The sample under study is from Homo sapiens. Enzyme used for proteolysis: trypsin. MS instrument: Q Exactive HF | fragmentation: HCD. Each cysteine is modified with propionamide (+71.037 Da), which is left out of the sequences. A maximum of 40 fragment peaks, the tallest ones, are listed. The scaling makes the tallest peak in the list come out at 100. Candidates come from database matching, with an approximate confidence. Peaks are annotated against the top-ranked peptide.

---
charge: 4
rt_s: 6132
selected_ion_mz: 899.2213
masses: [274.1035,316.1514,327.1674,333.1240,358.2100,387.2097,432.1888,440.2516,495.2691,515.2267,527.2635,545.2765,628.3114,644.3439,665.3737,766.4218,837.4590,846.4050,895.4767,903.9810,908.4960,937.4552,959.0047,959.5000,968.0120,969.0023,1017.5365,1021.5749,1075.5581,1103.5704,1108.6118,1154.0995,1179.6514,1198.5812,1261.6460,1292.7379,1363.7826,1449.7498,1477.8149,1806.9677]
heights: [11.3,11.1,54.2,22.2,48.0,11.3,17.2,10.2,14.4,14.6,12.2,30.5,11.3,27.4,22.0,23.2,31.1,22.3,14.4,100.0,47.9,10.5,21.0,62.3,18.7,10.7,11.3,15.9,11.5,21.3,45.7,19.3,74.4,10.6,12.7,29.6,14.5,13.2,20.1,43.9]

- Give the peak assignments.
  358.21 y4+
495.27 y5+
665.37 y7+
766.42 y8+
837.46 y9+
908.50 y10+
1021.57 y11+
1108.61 y12+
1179.65 y13+
1292.74 y14+
1363.78 y15+
1477.81 y16+
1806.97 y19+
903.98 y19++
968.01 y20++
1017.54 y21++
1103.57 y23++
1154.10 y24++
1261.65 y27++
333.12 b3+
432.19 b4+
545.28 b5+
644.34 b6+
846.41 b8+
895.48 y19-NH3++
959.00 y20-H2O++
527.26 b5-H2O+
274.10 int. TGD
316.15 int. SDI
327.17 int. QPT
387.21 int. CVL
515.23 int. PTMNA
628.31 int. PTMNAI

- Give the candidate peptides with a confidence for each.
  SACVLVSDILGSATGDVQPTMNAIASLAATGLHPGGK
Certainty: 0.99

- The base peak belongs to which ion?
  Identity of m/z 903.9810: y19++ - the last 19 residues (PTMNAIASLAATGLHPGGK), charge 2+.

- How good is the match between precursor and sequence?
  The calculated value is m/z 899.2130, and the resulting error is +9.2 ppm.